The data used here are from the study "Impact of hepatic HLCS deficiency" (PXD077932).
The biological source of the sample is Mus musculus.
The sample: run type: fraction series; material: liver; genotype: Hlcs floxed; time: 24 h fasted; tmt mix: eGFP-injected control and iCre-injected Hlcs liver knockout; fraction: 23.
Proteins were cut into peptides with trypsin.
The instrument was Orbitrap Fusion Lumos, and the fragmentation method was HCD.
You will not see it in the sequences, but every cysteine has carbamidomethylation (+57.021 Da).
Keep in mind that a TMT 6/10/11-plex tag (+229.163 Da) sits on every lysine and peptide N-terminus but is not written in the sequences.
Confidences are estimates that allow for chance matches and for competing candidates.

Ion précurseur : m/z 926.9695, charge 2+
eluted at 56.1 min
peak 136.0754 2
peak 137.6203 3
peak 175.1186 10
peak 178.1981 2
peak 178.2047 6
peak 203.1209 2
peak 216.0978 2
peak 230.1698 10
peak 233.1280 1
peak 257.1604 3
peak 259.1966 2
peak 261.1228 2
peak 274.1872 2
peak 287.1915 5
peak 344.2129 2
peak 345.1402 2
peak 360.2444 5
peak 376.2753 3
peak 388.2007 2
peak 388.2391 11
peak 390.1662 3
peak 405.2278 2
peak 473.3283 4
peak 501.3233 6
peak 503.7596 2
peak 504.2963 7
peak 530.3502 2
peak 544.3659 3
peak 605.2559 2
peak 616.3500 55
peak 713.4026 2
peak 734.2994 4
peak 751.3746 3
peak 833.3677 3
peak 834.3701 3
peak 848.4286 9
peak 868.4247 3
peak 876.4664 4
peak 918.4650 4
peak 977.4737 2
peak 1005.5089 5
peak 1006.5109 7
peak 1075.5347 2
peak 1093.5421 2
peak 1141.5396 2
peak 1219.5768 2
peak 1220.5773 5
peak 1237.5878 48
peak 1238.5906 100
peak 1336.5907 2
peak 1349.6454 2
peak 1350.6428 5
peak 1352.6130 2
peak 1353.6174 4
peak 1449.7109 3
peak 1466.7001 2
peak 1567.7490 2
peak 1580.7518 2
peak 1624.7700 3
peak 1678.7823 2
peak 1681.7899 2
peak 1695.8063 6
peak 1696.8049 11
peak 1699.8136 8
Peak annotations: y1 (175.12) | y2 (274.19) | y3 (405.23) | y4 (504.30) | y7 (848.43) | y8 (977.47) | y10 (1237.59) | y11 (1352.61) | b1 (287.19) | b2 (388.24) | b3 (501.32) | b4 (616.35) | b5 (713.40) | b6 (876.47) | b7 (1005.51) | b10 (1349.65) | y2-NH3 (257.16) | y3-NH3 (388.20) | y10-H2O (1219.58) | a1 (259.20) | a2 (360.24) | a3 (473.33) | internal SQ (216.10) | internal PY-CO (233.13) | internal PY (261.12) | internal ESQ (345.14) | internal PYE (390.17) | internal PYESQ (605.26) | internal PYESQE (734.30) | Y immonium (136.08) | intact tag (230.17) | b7 iso1 (1006.51)
Proposed peptide: GTLDPYESQEVMVR
Confidence in the match: high, 99%
Runners-up: n/a
Chemical formula: C77[13C]4H130N19[15N]O27S
Calculated monoisotopic mass: 1851.9240 Da
Precursor error: +0.3 ppm
Matched intensity: 53%
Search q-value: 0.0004
Taxon: Mus musculus
Neutral mass: 1851.924 Da